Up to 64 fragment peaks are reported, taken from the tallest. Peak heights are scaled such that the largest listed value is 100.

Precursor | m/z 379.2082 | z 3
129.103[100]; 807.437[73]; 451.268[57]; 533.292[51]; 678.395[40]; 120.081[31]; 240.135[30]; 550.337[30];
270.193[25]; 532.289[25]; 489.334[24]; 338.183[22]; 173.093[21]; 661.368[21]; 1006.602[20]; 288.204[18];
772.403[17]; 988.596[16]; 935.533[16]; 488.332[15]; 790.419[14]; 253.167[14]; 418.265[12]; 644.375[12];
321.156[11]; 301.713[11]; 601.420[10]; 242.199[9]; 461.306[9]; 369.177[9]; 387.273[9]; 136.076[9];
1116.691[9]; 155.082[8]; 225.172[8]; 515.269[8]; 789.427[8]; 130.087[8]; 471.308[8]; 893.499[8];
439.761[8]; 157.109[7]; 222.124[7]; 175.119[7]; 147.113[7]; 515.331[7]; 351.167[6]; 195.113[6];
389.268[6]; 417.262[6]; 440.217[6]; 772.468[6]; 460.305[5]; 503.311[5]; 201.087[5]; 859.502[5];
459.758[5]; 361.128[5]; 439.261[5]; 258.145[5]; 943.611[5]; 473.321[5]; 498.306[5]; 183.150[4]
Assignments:
807.437: y6
451.268: y3
678.395: y5
550.337: y4
338.183: y2
173.093: a2
661.368: y5-NH3
935.533: y7
790.419: y6-NH3
321.156: y2-NH3
136.076: imm. Y
789.427: y6-H2O
440.217: b4-H2O
201.087: b2
459.758: y7-NH3^2
Sequence: AEKEQVIRY 99%
Mods: none; Monoisotopic mass: 1134.6033 Da; Precursor error: -0.5 ppm; Protein match: Leucine zipper putative tumor suppressor 2 (LZTS2, Q9BRK4); Protein positions: 605-613; Organism: Homo sapiens; Measured neutral mass: 1134.603 Da
Likely interfering peptide: RIFDLGRKK, charge 3, m/z 378.24; its peaks: y1 147.113, b2 270.193, b3 417.262, y4 488.332, b4 532.289, y5 601.420

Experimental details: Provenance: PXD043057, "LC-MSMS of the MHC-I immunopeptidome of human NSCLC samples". The sample analysed here came from Homo sapiens. Digestion enzyme: none used. The spectra were recorded on orbitrap.